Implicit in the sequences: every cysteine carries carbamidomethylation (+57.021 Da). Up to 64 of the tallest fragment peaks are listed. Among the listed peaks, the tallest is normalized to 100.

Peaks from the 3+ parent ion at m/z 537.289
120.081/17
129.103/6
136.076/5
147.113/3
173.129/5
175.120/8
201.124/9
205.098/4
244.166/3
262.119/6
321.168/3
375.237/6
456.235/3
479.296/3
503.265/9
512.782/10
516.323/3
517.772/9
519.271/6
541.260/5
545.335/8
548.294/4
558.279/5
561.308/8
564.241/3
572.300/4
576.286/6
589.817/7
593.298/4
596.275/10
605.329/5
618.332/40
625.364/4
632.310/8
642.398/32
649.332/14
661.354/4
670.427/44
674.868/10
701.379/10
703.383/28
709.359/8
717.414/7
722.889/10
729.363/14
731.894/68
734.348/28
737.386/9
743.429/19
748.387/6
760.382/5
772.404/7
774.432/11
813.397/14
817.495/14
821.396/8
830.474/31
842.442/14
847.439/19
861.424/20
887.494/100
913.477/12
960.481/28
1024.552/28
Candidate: FGGLGGPHGSTPGISIR
Certainty: 0.99
Mods: none | Elemental formula: C71H112N22O21 | Share of listed intensity explained: 52% | Bonds covered: 13 of 16 | Source protein: C3H1-type domain-containing protein (BN1205_004550, B6KGY9) | Residues: 912-928 | Stretches of unproven order: S10-T11, G13-I14, S15-I16
Fragment matches:
120.081/17 [immonium F]
129.103/6 [unknown]
136.076/5 [unknown]
147.113/3 [unknown]
173.129/5 [internal IS-CO]
175.120/8 [y1]
201.124/9 [internal IS]
205.098/4 [b2]
244.166/3 [unknown]
262.119/6 [b3]
321.168/3 [unknown]
375.237/6 [y3]
456.235/3 [unknown]
479.296/3 [unknown]
503.265/9 [unknown]
512.782/10 [y10(2+)]
516.323/3 [unknown]
517.772/9 [unknown]
519.271/6 [unknown]
541.260/5 [unknown]
545.335/8 [y5]
548.294/4 [unknown]
558.279/5 [unknown]
561.308/8 [y11(2+)]
564.241/3 [unknown]
572.300/4 [unknown]
576.286/6 [unknown]
589.817/7 [y12(2+)]
593.298/4 [unknown]
596.275/10 [unknown]
605.329/5 [unknown]
618.332/40 [y13(2+)]
625.364/4 [y6-NH3]
632.310/8 [unknown]
642.398/32 [y6]
649.332/14 [unknown]
661.354/4 [unknown]
670.427/44 [unknown]
674.868/10 [y14(2+)]
701.379/10 [unknown]
703.383/28 [y15(2+)]
709.359/8 [b16-H2O(2+)]
717.414/7 [unknown]
722.889/10 [y16-H2O(2+)]
729.363/14 [unknown]
731.894/68 [y16(2+)]
734.348/28 [unknown]
737.386/9 [unknown]
743.429/19 [unknown]
748.387/6 [unknown]
760.382/5 [unknown]
772.404/7 [unknown]
774.432/11 [unknown]
813.397/14 [unknown]
817.495/14 [unknown]
821.396/8 [unknown]
830.474/31 [y8]
842.442/14 [unknown]
847.439/19 [unknown]
861.424/20 [unknown]
887.494/100 [y9]
913.477/12 [unknown]
960.481/28 [unknown]
1024.552/28 [y10]

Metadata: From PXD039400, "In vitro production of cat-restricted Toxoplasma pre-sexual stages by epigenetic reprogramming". The study's record names Homo sapiens and Toxoplasma gondii RH. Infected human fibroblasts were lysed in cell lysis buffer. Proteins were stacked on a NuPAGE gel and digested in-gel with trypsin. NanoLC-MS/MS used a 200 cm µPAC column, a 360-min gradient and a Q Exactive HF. Recorded for this sample: strain: RH AP2XII-1 mAID / AP2XI-2 mAID; material: infected human foreskin fibroblast cells; genotype: AP2XII-1 and AP2XI-2 conditional double knockdown (auxin-inducible degron); treatment: indole-3-acetic acid (AP2 depletion); time: 48 h; medium: DMEM with 10% fetal bovine serum. The proteins had been digested by trypsin. The experiment used Q Exactive HF as its mass spectrometer.